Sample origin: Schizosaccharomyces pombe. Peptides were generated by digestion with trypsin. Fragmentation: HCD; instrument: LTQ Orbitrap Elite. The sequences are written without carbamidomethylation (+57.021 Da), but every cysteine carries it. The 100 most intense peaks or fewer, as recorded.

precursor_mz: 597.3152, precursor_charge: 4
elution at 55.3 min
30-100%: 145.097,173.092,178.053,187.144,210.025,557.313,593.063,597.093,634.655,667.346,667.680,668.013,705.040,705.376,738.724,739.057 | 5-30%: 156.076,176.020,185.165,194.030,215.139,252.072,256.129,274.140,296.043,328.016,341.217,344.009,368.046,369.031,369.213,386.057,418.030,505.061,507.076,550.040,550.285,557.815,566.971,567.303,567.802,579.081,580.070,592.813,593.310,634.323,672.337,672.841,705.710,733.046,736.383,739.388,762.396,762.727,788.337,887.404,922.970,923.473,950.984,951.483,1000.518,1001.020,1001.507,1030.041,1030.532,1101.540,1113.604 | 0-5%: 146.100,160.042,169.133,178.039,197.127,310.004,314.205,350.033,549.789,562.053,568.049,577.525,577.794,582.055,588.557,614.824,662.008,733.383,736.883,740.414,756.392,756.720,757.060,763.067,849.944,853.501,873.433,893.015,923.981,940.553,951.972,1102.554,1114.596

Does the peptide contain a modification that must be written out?
No, none.

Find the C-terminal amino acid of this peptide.
H = histidine.

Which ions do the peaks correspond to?
ion	m/z
y1	156.076
y6	740.414
y7	853.501
y9	1113.604
y9^2+	557.313
y10^2+	614.824
y11^2+	672.337
y12^2+	736.383
y14^2+	849.944
y14^3+	566.971
y16^2+	950.984
y16^3+	634.323
y17^2+	1000.518
y17^3+	667.346
y18^3+	705.040
y19^3+	738.724
y20^3+	762.396
b2	173.092
b3	274.140
b3-18	256.129
b4-18	369.213
a2	145.097
precursor-18^4+	592.813
precursor-17^4+	593.063
int TI-28	187.144
int TI-18	197.127
int TI	215.139
int TIV	314.205
a2 iso1	146.100
y9^2+ iso1	557.815
y14^3+ iso1	567.303
precursor-17^4+ iso1	593.310
y16^3+ iso1	634.655
y17^3+ iso1	667.680
y17^3+ iso2	668.013
y11^2+ iso1	672.841
y18^3+ iso1	705.376
y18^3+ iso2	705.710
y12^2+ iso1	736.883
y19^3+ iso1	739.057
y19^3+ iso2	739.388
y20^3+ iso1	762.727
y20^3+ iso2	763.067
y16^2+ iso1	951.483
y17^2+ iso1	1001.020

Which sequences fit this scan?
TATIVSDNLKDDPYIFRPIAH
Confidence: confident, 99%

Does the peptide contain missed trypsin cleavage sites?
1 (after K10).

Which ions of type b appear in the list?
b2 and b3.